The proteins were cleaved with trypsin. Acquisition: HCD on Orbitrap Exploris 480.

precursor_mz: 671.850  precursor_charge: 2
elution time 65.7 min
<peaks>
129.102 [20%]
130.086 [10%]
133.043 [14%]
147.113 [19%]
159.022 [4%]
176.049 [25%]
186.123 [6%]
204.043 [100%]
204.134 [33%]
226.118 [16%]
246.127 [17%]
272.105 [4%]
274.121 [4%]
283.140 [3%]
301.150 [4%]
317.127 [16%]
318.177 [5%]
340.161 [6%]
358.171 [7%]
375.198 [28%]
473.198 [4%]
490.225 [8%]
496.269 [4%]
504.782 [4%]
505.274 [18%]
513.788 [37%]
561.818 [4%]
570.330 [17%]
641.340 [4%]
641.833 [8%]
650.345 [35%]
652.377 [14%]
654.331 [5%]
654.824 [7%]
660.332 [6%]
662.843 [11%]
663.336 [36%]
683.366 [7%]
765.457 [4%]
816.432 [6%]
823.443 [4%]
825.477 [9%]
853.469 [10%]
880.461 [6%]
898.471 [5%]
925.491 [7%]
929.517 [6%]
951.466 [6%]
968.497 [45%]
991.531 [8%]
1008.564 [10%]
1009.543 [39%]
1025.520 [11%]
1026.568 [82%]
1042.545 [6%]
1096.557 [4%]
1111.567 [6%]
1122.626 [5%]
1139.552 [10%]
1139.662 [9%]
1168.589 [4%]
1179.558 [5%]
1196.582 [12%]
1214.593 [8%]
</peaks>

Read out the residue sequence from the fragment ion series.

For the precursor at m/z 671.850 in charge state 2+, the neutral mass is 1341.685 Da.

y series, C-terminal end first, starting from the mass of water plus a proton (19.018):
y1 147.113: +128.095 = K
y2 204.134: +57.021 = G
y3 318.177: +114.043 = N
y4 375.198: +57.021 = G
y5 490.225: +115.027 = D
y7 660.332: +170.107 = a gap that could be A + V, or G + L/I
y8 816.432: +156.100 = R
y9 929.517: +113.085 = L/I
y10 1026.568: +97.051 = P
y11 1139.662: +113.094 = L/I
Step from the final y ion to the whole peptide (MH+): 203.03 = C(+57.02) with the terminal +43.01

Reading from the N-terminal end, the b series starts at a proton (1.007):
b1 204.043: +203.036 = C(+57.02) with the terminal +43.01
b2 317.127: +113.084 = L/I
b 683.366: +366.239 = a gap (residues unknown)
b 853.469: +170.103 = a gap that could be A + V, or G + L/I
b 968.497: +115.028 = D
b 1025.520: +57.023 = G
b 1139.552: +114.032 = N
b 1196.582: +57.030 = G
Mass difference, last b ion to MH+ minus H2O: 128.10 = K

These steps get as far as [+43.0058]-C[+57.0215]LPLR<170.103>DGNGK, leaving the gaps open. Each L may be isoleucine.

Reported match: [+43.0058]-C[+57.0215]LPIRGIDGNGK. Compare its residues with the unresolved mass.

Gap 170.103 -> GI (170.106)
Whole peptide: calculated 1341.682 Da, measured 1341.685.

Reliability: high
Labelled peaks:
mz,ion
129.102,y1-H2O
130.086,y1-NH3
133.043,imm C(cam)
147.113,y1
176.049,a1
186.123,y2-H2O
204.043,b1
204.134,y2
301.150,y3-NH3
317.127,b2
318.177,y3
358.171,y4-NH3
375.198,y4
473.198,y5-NH3
490.225,y5
504.782,y10-H2O²⁺
505.274,y10-NH3²⁺
513.788,y10²⁺
561.818,y11-NH3²⁺
570.330,y11²⁺
652.377,internal PIRGID
660.332,y7
662.843,parent-H2O²⁺
663.336,parent-NH3²⁺
683.366,b5
816.432,y8
825.477,a7
853.469,b7
929.517,y9
951.466,b8-NH3
968.497,b8
1008.564,y10-H2O
1009.543,y10-NH3
1025.520,b9
1026.568,y10
1111.567,a10
1122.626,y11-NH3
1139.552,b10
1139.662,y11
1168.589,a11
1179.558,b11-NH3
1196.582,b11